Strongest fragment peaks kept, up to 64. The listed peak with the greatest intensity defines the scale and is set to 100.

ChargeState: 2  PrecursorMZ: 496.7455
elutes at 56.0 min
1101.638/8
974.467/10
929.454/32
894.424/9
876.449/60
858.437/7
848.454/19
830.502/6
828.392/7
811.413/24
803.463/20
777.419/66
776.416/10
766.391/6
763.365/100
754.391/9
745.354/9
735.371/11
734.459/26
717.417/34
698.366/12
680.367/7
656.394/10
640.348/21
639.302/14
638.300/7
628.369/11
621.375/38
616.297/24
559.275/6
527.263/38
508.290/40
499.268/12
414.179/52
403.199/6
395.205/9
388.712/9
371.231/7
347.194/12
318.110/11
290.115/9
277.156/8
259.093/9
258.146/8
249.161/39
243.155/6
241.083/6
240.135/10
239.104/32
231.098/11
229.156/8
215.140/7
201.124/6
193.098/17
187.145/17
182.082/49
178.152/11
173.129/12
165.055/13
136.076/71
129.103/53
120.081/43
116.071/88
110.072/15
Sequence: FEHILNGY, 99%
Modifications: none
Molecular formula: C47H65N11O13
Mass error: +0.1 ppm
Explained intensity: 27%
Source protein: WD repeat-containing protein 43 (WDR43, Q15061)
Residues: 299-306
Neutral mass: 991.476 Da
Residues whose order the peaks leave open: F1-H3
Ions assigned:
110.072 → H immonium
120.081 → F immonium
136.076 → Y immonium
182.082 → y1
239.104 → y2
414.179 → b3
499.268 → a4
527.263 → b4
640.348 → b5
754.391 → b6
811.413 → b7
828.392 → y7-NH3

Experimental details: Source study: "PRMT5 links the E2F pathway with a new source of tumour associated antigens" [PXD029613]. Species: Homo sapiens. Recorded for this sample: strain: HCT116; material: colon cancer cells. Which protease was used? None; the peptides were measured undigested. The instrument in this experiment was Orbitrap Fusion Lumos.